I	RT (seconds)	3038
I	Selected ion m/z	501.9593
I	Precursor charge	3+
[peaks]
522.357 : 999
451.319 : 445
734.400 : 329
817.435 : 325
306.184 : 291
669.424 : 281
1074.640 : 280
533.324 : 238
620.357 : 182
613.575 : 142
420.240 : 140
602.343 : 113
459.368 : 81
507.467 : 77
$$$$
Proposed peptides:
- [TMTpro]-DLSNTFAK[TMTpro] - confident
Modified residues: a TMTpro tag on the N-terminus and a TMTpro tag on K8; Theoretical neutral mass: 1502.8590 Da; Matched intensity: 78%; Protein match: Syntaxin-5 (STX5, Q13190); Residues: 104-111; Organism: Homo sapiens
Fragment matches: b(1) 420.24; y(1) 451.32; y(2) 522.36; b(2) 533.32; b(3)-H2O 602.34; b(3) 620.36; y(3) 669.42; b(4) 734.40; b(5)-H2O 817.44

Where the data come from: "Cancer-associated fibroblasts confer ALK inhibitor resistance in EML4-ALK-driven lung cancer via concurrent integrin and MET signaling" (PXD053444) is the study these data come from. Sample from Homo sapiens. Sample details: run type: fraction series; extract: whole proteome (no phospho-enrichment); tmt channels: vehicle (DMSO) or ALK inhibitor (AL1), monoculture or coculture with fibroblasts, 4 replicates each; fraction: 18. The proteins were cleaved with trypsin. What were the spectra measured on? Q Exactive.